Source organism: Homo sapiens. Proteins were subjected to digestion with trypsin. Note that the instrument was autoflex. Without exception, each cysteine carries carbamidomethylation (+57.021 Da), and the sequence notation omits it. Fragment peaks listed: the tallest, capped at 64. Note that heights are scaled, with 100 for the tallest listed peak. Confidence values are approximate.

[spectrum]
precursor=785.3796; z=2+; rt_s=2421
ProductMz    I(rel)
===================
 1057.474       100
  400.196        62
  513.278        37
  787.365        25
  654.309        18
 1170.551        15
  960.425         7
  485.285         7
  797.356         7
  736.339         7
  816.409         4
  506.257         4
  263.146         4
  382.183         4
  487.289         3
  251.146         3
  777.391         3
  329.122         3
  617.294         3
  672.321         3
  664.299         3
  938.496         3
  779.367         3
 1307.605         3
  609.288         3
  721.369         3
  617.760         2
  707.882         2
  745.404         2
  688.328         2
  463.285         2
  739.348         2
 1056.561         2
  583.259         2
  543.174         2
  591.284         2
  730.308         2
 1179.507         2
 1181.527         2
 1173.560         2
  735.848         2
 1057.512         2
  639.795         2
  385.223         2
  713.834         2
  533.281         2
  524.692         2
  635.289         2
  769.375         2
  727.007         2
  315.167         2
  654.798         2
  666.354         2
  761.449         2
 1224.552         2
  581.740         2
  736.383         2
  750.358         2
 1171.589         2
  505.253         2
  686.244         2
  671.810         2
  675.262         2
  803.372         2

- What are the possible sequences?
  VYHLPYYEACVR [99%]

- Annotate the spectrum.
  1057.474 = y8; 400.196 = b3; 513.278 = b4; 654.309 = y10^2; 1170.551 = y9; 960.425 = y7; 485.285 = a4; 797.356 = y6; 382.183 = b3-18; 1307.605 = y10; 735.848 = y11^2; 505.253 = y4

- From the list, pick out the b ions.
  b3 and b4.

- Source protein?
  Mucin-6 (MUC6, Q6W4X9), residues 1076 to 1087.

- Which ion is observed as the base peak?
  You are looking at y8 at m/z 1057.474, which corresponds to the last 8 residues (PYYEACVR), charge 1+.